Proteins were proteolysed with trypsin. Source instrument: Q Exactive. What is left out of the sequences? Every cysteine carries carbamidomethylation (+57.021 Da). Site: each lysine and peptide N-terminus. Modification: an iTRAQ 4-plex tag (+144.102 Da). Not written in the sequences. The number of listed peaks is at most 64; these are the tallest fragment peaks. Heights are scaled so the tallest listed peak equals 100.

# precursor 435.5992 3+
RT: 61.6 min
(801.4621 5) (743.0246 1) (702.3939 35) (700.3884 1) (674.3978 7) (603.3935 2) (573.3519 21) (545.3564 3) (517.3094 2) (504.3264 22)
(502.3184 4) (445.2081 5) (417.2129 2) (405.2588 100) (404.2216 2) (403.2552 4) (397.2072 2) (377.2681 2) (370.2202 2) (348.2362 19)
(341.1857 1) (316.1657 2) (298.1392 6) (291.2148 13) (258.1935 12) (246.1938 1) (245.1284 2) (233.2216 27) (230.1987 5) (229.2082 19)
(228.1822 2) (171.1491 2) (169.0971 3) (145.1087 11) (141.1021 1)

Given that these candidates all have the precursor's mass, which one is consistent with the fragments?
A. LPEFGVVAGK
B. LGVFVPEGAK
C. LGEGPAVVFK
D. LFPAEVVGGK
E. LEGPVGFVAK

Option D. Matched fragment ions of the b and y series: 3 for A, 2 for B, 2 for C, 10 for D and 2 for E.

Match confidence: confident, 99%
Ions assigned: 141.1021 (int(PA-CO)), 145.1087 (whole tag), 169.0971 (int(PA)), 230.1987 (a1), 245.1284 (int(FP)), 258.1935 (b1), 291.2148 (y1), 298.1392 (int(PAE)), 316.1657 (int(FPA)), 348.2362 (y2), 377.2681 (a2), 397.2072 (int(PAEV)), 405.2588 (b2), 445.2081 (int(FPAE)), 502.3184 (b3), 504.3264 (y4), 545.3564 (a4), 573.3519 (b4), 603.3935 (y5), 674.3978 (a5), 702.3939 (b5), 801.4621 (b6)